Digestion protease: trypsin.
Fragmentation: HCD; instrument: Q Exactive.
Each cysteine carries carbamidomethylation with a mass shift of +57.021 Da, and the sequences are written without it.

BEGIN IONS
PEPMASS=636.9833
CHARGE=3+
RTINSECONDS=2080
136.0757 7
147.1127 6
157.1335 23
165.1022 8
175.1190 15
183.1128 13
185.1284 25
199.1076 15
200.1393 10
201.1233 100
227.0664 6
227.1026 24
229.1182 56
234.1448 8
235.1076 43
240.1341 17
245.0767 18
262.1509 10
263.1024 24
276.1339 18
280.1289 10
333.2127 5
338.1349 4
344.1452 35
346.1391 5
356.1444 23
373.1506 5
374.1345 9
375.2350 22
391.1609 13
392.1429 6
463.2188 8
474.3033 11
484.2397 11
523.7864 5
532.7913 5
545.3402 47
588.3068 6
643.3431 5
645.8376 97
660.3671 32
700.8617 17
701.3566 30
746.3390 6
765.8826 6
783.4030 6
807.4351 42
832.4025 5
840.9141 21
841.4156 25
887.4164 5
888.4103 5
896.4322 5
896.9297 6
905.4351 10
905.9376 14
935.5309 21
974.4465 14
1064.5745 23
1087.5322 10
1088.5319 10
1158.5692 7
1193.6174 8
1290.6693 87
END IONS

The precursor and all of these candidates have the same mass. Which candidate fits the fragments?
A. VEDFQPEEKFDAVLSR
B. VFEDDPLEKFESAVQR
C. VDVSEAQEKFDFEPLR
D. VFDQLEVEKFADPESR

Answer: A, VEDFQPEEKFDAVLSR. b and y ions matched: 18 for A, 2 for B, 2 for C and 3 for D.

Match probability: 99%
Peak assignments: [(175.1190, "y1"), (199.1076, "internal-PE-CO"), (201.1233, "a2"), (227.0664, "internal-ED-H2O"), (227.1026, "internal-PE"), (229.1182, "b2"), (235.1076, "internal-DF-CO"), (245.0767, "internal-ED"), (262.1509, "y2"), (263.1024, "internal-DF"), (276.1339, "internal-FQ"), (338.1349, "internal-PEE-H2O"), (344.1452, "b3"), (356.1444, "internal-PEE"), (374.1345, "internal-EDF-H2O"), (375.2350, "y3"), (391.1609, "internal-DFQ"), (392.1429, "internal-EDF"), (474.3033, "y4"), (484.2397, "internal-PEEK"), (523.7864, "y9-H2O++"), (532.7913, "y9++"), (545.3402, "y5"), (588.3068, "y10-H2O++"), (643.3431, "y6-NH3"), (645.8376, "y11++"), (660.3671, "y6"), (700.8617, "y12-H2O++"), (701.3566, "y12-NH3++"), (746.3390, "internal-PEEKFD"), (783.4030, "y13++"), (807.4351, "y7"), (832.4025, "y14-NH3++"), (840.9141, "y14++"), (841.4156, "y14++ isotope"), (896.4322, "y15-H2O++"), (896.9297, "y15-NH3++"), (905.4351, "y15++"), (905.9376, "y15++ isotope"), (935.5309, "y8"), (1064.5745, "y9"), (1193.6174, "y10"), (1290.6693, "y11")]
Likely co-fragmented peptide: IALSDEYFVSK (2+), giving y1 147.1127, b2 185.1284, y2 234.1448, y3 333.2127, y7 887.4164, y8 974.4465, y9 1087.5322, y10 1158.5692